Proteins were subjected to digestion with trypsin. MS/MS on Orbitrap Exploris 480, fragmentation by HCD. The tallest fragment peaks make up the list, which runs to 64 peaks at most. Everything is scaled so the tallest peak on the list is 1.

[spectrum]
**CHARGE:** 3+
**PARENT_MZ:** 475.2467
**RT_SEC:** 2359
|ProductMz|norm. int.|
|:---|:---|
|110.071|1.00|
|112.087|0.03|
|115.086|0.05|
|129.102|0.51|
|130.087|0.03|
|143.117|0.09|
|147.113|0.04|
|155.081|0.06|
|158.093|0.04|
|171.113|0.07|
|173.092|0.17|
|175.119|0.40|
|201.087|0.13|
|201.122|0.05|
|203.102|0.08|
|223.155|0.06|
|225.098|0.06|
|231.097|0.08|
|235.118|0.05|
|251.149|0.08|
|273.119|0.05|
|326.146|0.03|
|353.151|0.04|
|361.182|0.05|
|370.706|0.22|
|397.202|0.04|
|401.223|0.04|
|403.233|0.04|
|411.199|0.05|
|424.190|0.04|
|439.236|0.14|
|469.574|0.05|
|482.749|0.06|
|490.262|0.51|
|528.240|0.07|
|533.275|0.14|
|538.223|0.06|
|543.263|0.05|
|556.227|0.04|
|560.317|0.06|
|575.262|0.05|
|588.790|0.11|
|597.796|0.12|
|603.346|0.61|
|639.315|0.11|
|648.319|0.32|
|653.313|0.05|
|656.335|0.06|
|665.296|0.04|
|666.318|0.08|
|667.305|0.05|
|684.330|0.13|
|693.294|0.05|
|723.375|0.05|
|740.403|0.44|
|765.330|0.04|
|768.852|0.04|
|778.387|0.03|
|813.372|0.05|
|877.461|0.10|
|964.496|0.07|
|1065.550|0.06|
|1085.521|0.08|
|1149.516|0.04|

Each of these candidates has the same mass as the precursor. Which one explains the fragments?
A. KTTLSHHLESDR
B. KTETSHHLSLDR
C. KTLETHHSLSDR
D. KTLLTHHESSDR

KTETSHHLSLDR, candidate B. Ion types: b and y; matched: 3 for A, 16 for B, 4 for C and 3 for D.

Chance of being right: 0.99
Matched peaks: 110.071 = imm. H, 112.087 = imm. R-NH3, 158.093 = y1-NH3, 175.119 = y1, 201.122 = int LS, 203.102 = int TE-CO, 223.155 = int HL-CO, 225.098 = int SH, 231.097 = int TE, 251.149 = int HL, 273.119 = y2-NH3, 326.146 = int TSH, 370.706 = y6²⁺, 403.233 = y3, 411.199 = b7²⁺, 439.236 = y7²⁺, 469.574 = precursor-NH3³⁺, 482.749 = y8²⁺, 490.262 = y4, 533.275 = y9²⁺, 588.790 = y10-H2O²⁺, 597.796 = y10²⁺, 603.346 = y5, 639.315 = y11-H2O²⁺, 648.319 = y11²⁺, 656.335 = a6, 666.318 = b6-H2O, 667.305 = b6-NH3, 684.330 = b6, 723.375 = y6-NH3, 740.403 = y6, 877.461 = y7, 964.496 = y8, 1065.550 = y9